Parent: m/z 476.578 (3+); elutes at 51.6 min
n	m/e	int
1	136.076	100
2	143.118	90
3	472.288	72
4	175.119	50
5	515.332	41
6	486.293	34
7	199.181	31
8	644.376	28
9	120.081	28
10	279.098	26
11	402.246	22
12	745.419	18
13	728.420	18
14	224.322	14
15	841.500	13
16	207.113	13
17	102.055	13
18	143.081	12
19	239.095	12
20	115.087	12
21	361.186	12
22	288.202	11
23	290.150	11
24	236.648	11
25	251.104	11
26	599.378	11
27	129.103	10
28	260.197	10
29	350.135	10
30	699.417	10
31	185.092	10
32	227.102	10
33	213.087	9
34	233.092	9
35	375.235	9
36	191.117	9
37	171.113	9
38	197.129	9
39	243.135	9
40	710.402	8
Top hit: GIYDAYTELNLR
ID confidence: 99%
PTMs: none; Elemental formula: C64H98N16O21; Explained intensity: 52%; Cleavages seen: 7 of 11; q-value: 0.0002; Species: Streptomyces peucetius; Order not shown by the fragments: G1-I2, Y3-Y6
Peak assignments: 175.119 y1+, 288.202 y2+, 402.246 y3+, 515.332 y4+, 644.376 y5+, 745.419 y6+, 171.113 b2+, 143.118 a2+, 243.135 internal-EL, 251.104 internal-YD-CO, 279.098 internal-YD, 350.135 internal-YDA, 102.055 imm. E, 136.076 imm. Y

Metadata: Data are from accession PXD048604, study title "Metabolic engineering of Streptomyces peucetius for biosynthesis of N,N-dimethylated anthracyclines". Species of origin: Streptomyces peucetius subsp. caesius. Enzyme: trypsin. Which instrument and fragmentation? Q Exactive HF and HCD.